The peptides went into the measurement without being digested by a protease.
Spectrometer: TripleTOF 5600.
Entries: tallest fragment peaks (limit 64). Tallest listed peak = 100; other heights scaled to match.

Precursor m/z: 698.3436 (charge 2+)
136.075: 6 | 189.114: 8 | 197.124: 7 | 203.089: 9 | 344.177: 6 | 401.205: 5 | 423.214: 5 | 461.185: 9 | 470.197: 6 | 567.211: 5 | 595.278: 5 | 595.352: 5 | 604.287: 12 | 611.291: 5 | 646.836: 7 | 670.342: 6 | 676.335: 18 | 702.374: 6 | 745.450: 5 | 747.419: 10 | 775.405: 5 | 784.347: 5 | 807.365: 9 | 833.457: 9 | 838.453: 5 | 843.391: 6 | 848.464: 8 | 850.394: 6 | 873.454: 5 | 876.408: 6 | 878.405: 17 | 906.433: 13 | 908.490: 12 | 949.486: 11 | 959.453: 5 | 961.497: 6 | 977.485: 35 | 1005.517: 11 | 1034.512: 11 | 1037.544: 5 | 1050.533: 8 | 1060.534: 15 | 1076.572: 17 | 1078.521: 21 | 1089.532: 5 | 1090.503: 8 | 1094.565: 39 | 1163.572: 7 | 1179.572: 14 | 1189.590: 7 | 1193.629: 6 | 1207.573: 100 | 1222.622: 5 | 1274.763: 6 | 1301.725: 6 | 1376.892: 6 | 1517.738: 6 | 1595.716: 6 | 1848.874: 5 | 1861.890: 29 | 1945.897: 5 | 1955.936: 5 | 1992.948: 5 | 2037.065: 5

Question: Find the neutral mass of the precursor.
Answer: 1394.673 Da, from (m/z − 1.00728) × 2.

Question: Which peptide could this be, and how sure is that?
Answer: SDVGEYRAVTELG [confident, 99%]

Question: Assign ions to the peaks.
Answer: 136.075: imm. Y, 401.205: y4-H2O, 470.197: b5-H2O, 595.278: b11-H2O^2, 604.287: b11^2, 807.365: b7, 878.405: b8, 908.490: y8, 949.486: a9, 959.453: b9-H2O, 977.485: b9, 1037.544: y9, 1050.533: a10, 1060.534: b10-H2O, 1078.521: b10, 1094.565: y10, 1179.572: a11, 1193.629: y11, 1207.573: b11